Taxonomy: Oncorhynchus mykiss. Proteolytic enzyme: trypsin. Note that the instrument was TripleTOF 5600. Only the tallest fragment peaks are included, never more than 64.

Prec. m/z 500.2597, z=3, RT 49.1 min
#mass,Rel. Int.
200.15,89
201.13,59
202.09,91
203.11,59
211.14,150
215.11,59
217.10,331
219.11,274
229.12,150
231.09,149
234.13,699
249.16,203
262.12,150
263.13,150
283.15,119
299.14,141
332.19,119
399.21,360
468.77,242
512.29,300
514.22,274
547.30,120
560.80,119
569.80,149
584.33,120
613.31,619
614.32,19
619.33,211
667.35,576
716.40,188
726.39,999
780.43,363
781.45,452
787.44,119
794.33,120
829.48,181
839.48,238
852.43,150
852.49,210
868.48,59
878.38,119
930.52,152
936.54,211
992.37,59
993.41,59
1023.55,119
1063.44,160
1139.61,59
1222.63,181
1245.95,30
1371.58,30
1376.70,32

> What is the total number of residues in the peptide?
A total of 13 residues.

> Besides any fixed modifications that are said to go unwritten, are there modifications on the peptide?
No, there is none to report.

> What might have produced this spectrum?
NFVDSPIIVDHSR (prob. 0.99)

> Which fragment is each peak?
399.21: y3 +HSR, 613.31: y5 +VD, 726.39: y6 +I, 839.48: y7 +I, 936.54: y8 +P, 468.77: y8²⁺, 1023.55: y9 +S, 512.29: y9²⁺, 569.80: y10²⁺ +D, 619.33: y11²⁺ +V, 262.12: b2 +NF, 560.80: y10-H2O²⁺, 234.13: a2

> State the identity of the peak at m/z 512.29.
That peak, m/z 512.29, is y9²⁺: the last 9 residues (SPIIVDHSR), charge 2+.

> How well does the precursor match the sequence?
Computed m/z 500.2598, giving -0.2 ppm error.

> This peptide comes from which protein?
Glucosylceramidase (gba1, A0A8C7NEE5), residues 430 to 442.

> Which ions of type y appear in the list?
y3, y5, y6, y7, y8, y9, y10 and y11.